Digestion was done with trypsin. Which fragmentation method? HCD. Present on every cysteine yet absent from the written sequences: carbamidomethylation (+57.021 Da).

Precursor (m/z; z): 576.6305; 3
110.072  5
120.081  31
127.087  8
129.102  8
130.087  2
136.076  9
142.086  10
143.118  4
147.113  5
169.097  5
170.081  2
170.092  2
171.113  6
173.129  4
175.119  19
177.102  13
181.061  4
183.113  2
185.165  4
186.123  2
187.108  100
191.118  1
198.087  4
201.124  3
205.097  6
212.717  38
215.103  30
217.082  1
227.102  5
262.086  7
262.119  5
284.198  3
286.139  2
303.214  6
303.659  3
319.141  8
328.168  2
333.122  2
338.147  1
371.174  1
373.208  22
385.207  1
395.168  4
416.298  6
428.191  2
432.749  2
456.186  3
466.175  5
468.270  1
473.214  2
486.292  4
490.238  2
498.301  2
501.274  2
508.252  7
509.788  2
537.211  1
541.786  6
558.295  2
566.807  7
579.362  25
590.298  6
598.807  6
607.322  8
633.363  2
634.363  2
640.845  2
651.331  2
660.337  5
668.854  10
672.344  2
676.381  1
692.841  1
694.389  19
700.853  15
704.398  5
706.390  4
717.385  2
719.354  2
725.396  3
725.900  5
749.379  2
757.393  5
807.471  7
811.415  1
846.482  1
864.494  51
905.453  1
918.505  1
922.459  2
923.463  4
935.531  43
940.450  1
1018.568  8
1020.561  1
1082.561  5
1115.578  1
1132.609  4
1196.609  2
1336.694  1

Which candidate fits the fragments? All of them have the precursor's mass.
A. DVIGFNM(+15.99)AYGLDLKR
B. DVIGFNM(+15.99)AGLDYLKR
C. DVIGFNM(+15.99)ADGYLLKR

The answer is B. Count the b and y ions that match: 16 for A, 19 for B and 16 for C.

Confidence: 99%
Annotated peaks: imm F 120.081; imm Y 136.076; internal IG-CO 143.118; internal IG 171.113; y1 175.119; internal GF-CO 177.102; a2 187.108; internal GF 205.097; b2 215.103; internal NM(+15.99) 262.086; internal FN 262.119; internal GLD 286.139; y2 303.214; internal GFN 319.141; internal NM(+15.99)A 333.122; b4 385.207; y3 416.298; y7++ 432.749; internal GFNM(+15.99) 466.175; y8++ 468.270; y9-CH4SO++ 509.788; y9++ 541.786; y10-CH4SO++ 566.807; y4 579.362; y10-NH3++ 590.298; y10++ 598.807; y12-CH4SO++ 668.854; y11++ 672.344; y5-H2O 676.381; y5 694.389; y12++ 700.853; y13-CH4SO++ 725.396; y13-CH4SO++ M+1 725.900; y13++ 757.393; y6 807.471; y7-H2O 846.482; y7 864.494; y8-NH3 918.505; y8 935.531; y9-CH4SO 1018.568; y9 1082.561; y10-CH4SO 1132.609; y10 1196.609; y12-CH4SO 1336.694
Another precursor seems to contribute: EAHGIVVTDVAFLPEK, charge 3, m/z 575.65; its peaks: y1 147.113; b3 338.147; y3 373.208; b4 395.168; y4 486.292; b5 508.252; b6 607.322; y5 633.363; y6 704.398; b7 706.390; b9 922.459